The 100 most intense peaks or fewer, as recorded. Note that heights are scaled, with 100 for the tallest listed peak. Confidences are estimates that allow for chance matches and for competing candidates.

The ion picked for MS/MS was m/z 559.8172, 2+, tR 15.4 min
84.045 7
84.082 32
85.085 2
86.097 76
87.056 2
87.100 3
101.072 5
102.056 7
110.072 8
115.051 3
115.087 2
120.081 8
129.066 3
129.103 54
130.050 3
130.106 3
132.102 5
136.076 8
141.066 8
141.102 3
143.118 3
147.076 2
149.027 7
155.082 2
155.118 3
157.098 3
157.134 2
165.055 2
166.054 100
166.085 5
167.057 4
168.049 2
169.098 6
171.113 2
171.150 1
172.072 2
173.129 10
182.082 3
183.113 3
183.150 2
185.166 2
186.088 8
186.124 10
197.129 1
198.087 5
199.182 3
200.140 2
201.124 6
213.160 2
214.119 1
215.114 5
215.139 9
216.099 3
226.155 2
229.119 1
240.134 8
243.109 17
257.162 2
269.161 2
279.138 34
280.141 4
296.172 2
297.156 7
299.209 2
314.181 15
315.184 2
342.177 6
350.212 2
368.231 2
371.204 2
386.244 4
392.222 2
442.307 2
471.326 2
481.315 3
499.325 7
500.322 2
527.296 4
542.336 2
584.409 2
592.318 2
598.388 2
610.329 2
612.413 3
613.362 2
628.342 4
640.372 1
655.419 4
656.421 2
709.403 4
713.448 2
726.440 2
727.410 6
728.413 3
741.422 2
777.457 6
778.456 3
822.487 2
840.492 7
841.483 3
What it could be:
  GGAGVGKTVIIM[+15.9949] [99%]
Mods: oxidation on M12; Elemental formula: C48H87N13O15S; Theoretical neutral mass: 1117.6165 Da; Error: +3.0 ppm; Intensity explained: 73%; Backbone bonds with an ion: 9 of 11; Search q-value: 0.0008; Protein's organism: Nitrospira moscoviensis; Termini: one end was not made by the enzyme; Order taken from the database: G6-K7
What each peak is:
84.08,K-NH3 immonium
85.09,K-NH3 immonium+i
86.10,L/I immonium
87.06,a2
87.10,L/I immonium+i
101.07,internal-GA-CO
102.06,y1-CH4SO
115.05,b2
129.07,internal-GA
129.10,internal-GV-CO
130.11,internal-GV-CO+i
157.10,internal-GV
166.05,y1
167.06,y1+i
173.13,internal-TV-CO
183.11,internal-TV-H2O
185.17,internal-VI-CO
186.09,b3
186.12,internal-GK
201.12,internal-TV
213.16,internal-VI
214.12,internal-GVG
215.11,a4
215.14,y2-CH4SO
243.11,b4
279.14,y2
280.14,y2+i
314.18,a5
315.18,a5+i
342.18,b5
386.24,internal-VGKT
392.22,y3
442.31,internal-KTVI
527.30,b7
610.33,b8-H2O
628.34,b8
709.40,b9-H2O
727.41,b9
728.41,b9+i
777.46,y7
778.46,y7+i
822.49,b10-H2O
840.49,b10

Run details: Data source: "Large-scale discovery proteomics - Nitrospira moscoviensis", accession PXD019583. The sample was sourced from Nitrospira moscoviensis. Sample conditions: strain: M-1; genome: NZ_CP011801.1; material: cells; medium: NOB mineral salts medium with nitrite; setting: membrane bioreactor, steady state; extract: membrane protein fraction (DDM solubilised). Protein digestion was performed with chymotrypsin. The instrument used was Q Exactive.